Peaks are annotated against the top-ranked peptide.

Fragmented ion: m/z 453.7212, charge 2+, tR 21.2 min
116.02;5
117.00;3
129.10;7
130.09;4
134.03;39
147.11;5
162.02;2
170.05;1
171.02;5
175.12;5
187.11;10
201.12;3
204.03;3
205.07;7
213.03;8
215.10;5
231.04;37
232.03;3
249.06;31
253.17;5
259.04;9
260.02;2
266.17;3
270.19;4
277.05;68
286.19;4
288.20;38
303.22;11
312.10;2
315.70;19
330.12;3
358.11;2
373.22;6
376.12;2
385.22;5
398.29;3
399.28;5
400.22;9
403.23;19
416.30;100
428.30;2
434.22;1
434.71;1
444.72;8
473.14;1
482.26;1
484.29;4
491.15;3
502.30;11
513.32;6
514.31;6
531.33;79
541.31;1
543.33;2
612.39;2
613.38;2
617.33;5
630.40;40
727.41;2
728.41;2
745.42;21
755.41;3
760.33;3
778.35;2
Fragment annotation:
y1-H2O 129.10
y1-NH3 130.09
a1 134.03
y1 147.11
internal-DV-CO 187.11
internal-DV 215.10
a2 249.06
b2-H2O 259.04
y4^2 266.17
internal-IR 270.19
b2 277.05
y2-NH3 286.19
y2 303.22
y5^2 315.70
b3-H2O 358.11
y6^2 373.22
b3 376.12
internal-DIR 385.22
y3-H2O 398.29
y3-NH3 399.28
y3 416.30
precursor-H2O^2 444.72
b4-H2O 473.14
internal-VDIR 484.29
b4 491.15
y4-H2O 513.32
y4-NH3 514.31
y4 531.33
y5-H2O 612.39
y5-NH3 613.38
y5 630.40
y6-H2O 727.41
y6 745.42
b6 760.33
Possible sequences: {"C(+58.01)DVDIRK": "high"}
Elemental formula: C36H63N11O14S | Matched intensity: 73% | Cleavages seen: 6 of 6 | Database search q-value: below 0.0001

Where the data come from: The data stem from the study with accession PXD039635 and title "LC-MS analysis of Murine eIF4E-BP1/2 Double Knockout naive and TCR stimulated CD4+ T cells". Sample species: Mus musculus. Experimental condition: material: CD4+ T cells. Digestion: trypsin. Acquisition instrument: Orbitrap Fusion.